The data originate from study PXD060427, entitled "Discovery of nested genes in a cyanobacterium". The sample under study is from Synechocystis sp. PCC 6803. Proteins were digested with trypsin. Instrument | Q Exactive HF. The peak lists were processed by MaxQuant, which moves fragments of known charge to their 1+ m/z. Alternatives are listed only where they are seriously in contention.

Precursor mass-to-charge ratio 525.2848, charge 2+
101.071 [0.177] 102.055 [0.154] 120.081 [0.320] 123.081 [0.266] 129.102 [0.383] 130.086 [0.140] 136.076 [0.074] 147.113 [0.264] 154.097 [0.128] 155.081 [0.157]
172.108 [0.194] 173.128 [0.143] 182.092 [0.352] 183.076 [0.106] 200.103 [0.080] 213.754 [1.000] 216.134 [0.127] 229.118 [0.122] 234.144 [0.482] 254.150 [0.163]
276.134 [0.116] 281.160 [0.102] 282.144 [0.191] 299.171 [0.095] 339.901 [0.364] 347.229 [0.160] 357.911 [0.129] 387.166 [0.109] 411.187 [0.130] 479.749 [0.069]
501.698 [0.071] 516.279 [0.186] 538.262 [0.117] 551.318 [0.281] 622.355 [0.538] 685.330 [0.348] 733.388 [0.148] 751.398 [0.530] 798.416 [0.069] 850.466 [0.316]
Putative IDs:
- QAVEAGFISK [99%]
Modifications: none | Elemental formula: C47H76N12O15 | Calculated mass: 1048.5553 Da | Error: -0.3 ppm | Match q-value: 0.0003 | Protein: Bifunctional arginine dihydrolase/ornithine cyclodeaminase ArgZ (argZ, P74535) | Protein's organism: Synechocystis sp. | Precursor neutral mass: 1048.555 Da | Order not fixed by the main ion series: Q1-A2, G6-F7
Annotated peaks: y1 147.113, y2 234.144, y3 347.229, y5 551.318, y6 622.355, y7 751.398, y8 850.466, b2 200.103, b3 299.171, y1-H2O 129.102, y1-NH3 130.086, y2-H2O 216.134, y7-H2O 733.388, b2-H2O 182.092, b2-NH3 183.076, b3-H2O 281.160, b3-NH3 282.144, b4-NH3 411.187, b6-H2O 538.262, b7-H2O 685.330, b8-H2O 798.416, a1 101.071, a2 172.108, precursor-H2O²⁺ 516.279, VE internal 229.118, AGF internal 276.134, imm(E) 102.055, imm(F) 120.081